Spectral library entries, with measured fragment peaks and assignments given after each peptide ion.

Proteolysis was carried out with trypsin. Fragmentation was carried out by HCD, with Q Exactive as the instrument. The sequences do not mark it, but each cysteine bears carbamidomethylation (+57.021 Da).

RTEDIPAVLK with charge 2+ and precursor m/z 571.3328
• (110.071, 9)
• (129.102, 43) y1-18
• (130.086, 32) y1-17
• (143.118, 31)
• (147.113, 55) y1
• (169.097, 26)
• (171.113, 17)
• (175.119, 26)
• (187.071, 9)
• (187.107, 34)
• (215.102, 100)
• (240.135, 8)
• (242.186, 8) y2-18
• (255.144, 12)
• (258.144, 9)
• (260.196, 36) y2
• (286.139, 82)
• (338.181, 9)
• (339.203, 14)
• (356.684, 17) b6(2+)
• (357.179, 9)
• (502.225, 41) b4
• (598.295, 8)
• (615.308, 41) b5
• (621.335, 29)
• (685.333, 23)
• (692.371, 91)
• (755.405, 13) a7
• (756.370, 63)
• (783.399, 78) b7
• (791.441, 23)
• (854.471, 44) a8
• (855.460, 23)
• (856.450, 8)
• (862.477, 33)
• (882.466, 64) b8
• (926.471, 11)
• (967.555, 18) a9
• (977.503, 21)
• (995.547, 14) b9
Conf.: almost certain

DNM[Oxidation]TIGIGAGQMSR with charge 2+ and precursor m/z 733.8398
• (129.102, 8)
• (136.075, 5)
• (175.118, 8) y1
• (182.081, 23)
• (183.149, 11)
• (185.092, 14)
• (209.092, 7)
• (211.144, 7)
• (213.086, 31)
• (230.076, 9) b2
• (242.149, 11) internal IGA
• (262.150, 6) y2
• (279.133, 38)
• (308.160, 16)
• (324.120, 6)
• (326.171, 48)
• (339.204, 9)
• (343.197, 17)
• (377.112, 16) b3
• (389.180, 12)
• (390.183, 17)
• (437.215, 8)
• (443.122, 12)
• (454.229, 39)
• (455.231, 55)
• (460.148, 17) b4-18
• (461.138, 6) b4-17
• (478.158, 7) b4
• (573.232, 5) b5-18
• (578.276, 10) y5
• (649.304, 7) y6
• (706.328, 64) y7
• (716.337, 6)
• (819.418, 13) y8
• (820.410, 5)
• (876.434, 100) y9
• (989.514, 22) y10
• (1074.512, 6)
• (1090.571, 14) y11
• (1091.557, 6)
Conf.: almost certain

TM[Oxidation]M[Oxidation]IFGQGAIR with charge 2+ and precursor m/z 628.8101
• (110.072, 31)
• (120.081, 48) immonium F
• (129.102, 90)
• (130.087, 27)
• (136.076, 26)
• (147.113, 37)
• (157.097, 16)
• (169.134, 24)
• (172.072, 17)
• (175.119, 82) y1
• (183.113, 18)
• (191.118, 23)
• (197.129, 22)
• (201.123, 53)
• (204.134, 20)
• (214.054, 31)
• (229.120, 32)
• (239.114, 18)
• (240.097, 17)
• (242.151, 37) internal GAI
• (244.167, 17)
• (249.089, 64) b2
• (284.171, 24)
• (353.182, 16)
• (396.127, 22) b3
• (400.255, 88)
• (544.320, 20) y5
• (574.799, 17)
• (601.346, 48) y6
• (610.357, 21)
• (611.350, 23)
• (744.395, 18)
• (748.406, 100) y7
• (815.474, 15)
• (861.497, 42) y8
• (943.457, 18)
• (944.524, 57)
• (972.473, 27)
• (973.522, 29)
• (1008.527, 25) y9
Conf.: almost certain

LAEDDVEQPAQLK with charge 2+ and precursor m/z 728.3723
• (147.112, 10) y1
• (148.060, 24)
• (157.133, 51) a2
• (173.091, 11) internal AE-28
• (185.128, 54) b2
• (199.107, 15)
• (201.086, 39) internal AE
• (219.097, 19)
• (227.102, 67)
• (260.197, 11) y2
• (297.155, 34) internal QPA
• (298.138, 42)
• (314.115, 22)
• (314.172, 7) b3
• (316.115, 10) internal AED
• (330.128, 11) internal DDV
• (332.127, 18)
• (342.091, 10) internal EDD-18
• (360.102, 15) internal EDD
• (371.229, 8) y3-17
• (410.238, 13) internal PAQL
• (413.167, 14)
• (427.182, 9)
• (431.140, 8) internal AEDD
• (441.161, 9)
• (442.190, 9)
• (445.191, 66)
• (556.344, 100) y5
• (592.274, 10)
• (610.281, 13)
• (613.281, 13)
• (666.387, 7)
• (667.378, 28) y6-17
• (684.407, 11) y6
• (795.434, 9) y7-18
• (813.445, 39) y7
• (912.515, 15) y8
• (1027.552, 15) y9
• (1142.569, 18) y10
• (1271.611, 10) y11
Conf.: almost certain

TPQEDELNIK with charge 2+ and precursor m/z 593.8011
• (110.071, 21)
• (120.081, 13)
• (129.102, 45) y1-18
• (130.086, 19) y1-17
• (147.113, 50) y1
• (171.113, 25) a2
• (175.119, 19)
• (180.101, 49)
• (197.127, 10)
• (199.107, 15) b2
• (201.123, 13)
• (216.098, 9)
• (221.086, 9)
• (226.119, 15)
• (239.094, 25)
• (260.197, 12) y2
• (276.170, 16)
• (282.180, 62)
• (285.009, 39)
• (294.180, 100)
• (299.061, 26)
• (300.191, 23)
• (355.069, 89)
• (374.242, 14) y3
• (393.248, 21)
• (418.994, 10)
• (419.266, 12)
• (480.280, 16)
• (484.324, 15)
• (485.746, 10) y8-18(2+)
• (534.763, 11) y9-17(2+)
• (543.276, 36) y9(2+)
• (581.376, 98)
• (709.440, 13)
• (731.395, 12) y6
• (846.502, 10)
• (860.442, 21) y7
• (971.465, 14) y8-17
• (972.491, 16)
• (988.492, 15) y8
Conf.: almost certain